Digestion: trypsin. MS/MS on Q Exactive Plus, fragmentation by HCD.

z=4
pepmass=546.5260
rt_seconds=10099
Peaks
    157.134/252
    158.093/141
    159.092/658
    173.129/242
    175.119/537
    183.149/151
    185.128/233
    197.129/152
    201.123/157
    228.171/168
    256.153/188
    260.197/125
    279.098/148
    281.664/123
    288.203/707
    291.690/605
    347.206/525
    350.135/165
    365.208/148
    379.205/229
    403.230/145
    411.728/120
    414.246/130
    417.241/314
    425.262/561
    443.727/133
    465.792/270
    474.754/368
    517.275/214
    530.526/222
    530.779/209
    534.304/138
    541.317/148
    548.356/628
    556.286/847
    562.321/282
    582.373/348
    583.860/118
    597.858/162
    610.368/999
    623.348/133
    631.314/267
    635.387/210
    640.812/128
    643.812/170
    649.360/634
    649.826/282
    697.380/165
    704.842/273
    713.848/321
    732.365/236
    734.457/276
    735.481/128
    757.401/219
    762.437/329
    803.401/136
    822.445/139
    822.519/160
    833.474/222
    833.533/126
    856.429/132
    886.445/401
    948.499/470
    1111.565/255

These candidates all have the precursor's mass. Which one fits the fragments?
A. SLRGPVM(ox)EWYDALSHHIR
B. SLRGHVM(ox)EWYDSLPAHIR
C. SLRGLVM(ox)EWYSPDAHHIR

Option: A; peptide: SLRGPVM(ox)EWYDALSHHIR.

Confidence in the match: firm, 99%
Fragment annotation: internal AL-CO 157.134, y1-NH3 158.093, Imm-W 159.092, a2 173.129, y1 175.119, internal AL 185.128, internal PV 197.129, b2 201.123, b5++ 256.153, internal YD 279.098, y4++ 281.664, y2 288.203, internal YDA 350.135, b7++ 379.205, b4 414.246, y7++ 417.241, y3 425.262, b8++ 443.727, y8++ 474.754, prec-CH4SO++++ 530.526, prec-CH4SO++++ isotope 530.779, y9++ 556.286, y4 562.321, a6 582.373, b6 610.368, y10-NH3++ 640.812, y11-H2O++ 704.842, y11++ 713.848, b7 757.401, y6 762.437, b8-CH4SO 822.445, y7 833.474, b8 886.445, y8 948.499, y9 1111.565